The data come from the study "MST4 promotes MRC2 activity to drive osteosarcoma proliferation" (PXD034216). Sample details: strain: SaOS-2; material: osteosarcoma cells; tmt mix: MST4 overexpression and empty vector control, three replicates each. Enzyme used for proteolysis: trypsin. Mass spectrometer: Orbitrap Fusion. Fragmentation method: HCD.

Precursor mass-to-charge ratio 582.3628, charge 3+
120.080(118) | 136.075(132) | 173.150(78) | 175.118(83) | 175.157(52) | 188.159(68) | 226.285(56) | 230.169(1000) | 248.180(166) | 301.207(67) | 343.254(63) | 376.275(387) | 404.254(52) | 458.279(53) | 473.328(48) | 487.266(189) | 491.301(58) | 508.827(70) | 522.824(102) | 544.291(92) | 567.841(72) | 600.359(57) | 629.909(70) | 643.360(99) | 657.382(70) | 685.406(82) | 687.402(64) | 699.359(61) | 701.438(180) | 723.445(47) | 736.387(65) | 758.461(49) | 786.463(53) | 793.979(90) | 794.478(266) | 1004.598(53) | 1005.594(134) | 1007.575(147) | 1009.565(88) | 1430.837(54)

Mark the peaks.
376.275 -> y1 +K[TMT6plex]; 491.301 -> y2 +D; 701.438 -> y4 +PI; 629.909 -> y7^2+ +LSK[TMT6plex]; 301.207 -> b1 +[TMT6plex]-A; 487.266 -> b3 +AD; 600.359 -> b4 +L; 522.824 -> b6^2+ +SK[TMT6plex]; 685.406 -> b9^2+ +PID; 230.169 -> intact tag

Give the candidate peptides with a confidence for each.
1. [TMT6plex]-AADLSK[TMT6plex]PIDK[TMT6plex] 99%

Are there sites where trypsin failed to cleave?
Missed sites: 0.

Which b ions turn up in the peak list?
b1, b3, b4, b6 and b9.

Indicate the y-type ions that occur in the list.
y1, y2, y4 and y7.

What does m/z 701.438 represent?
The peak at m/z 701.438 is y4: the last 4 residues (PIDK), charge 1+.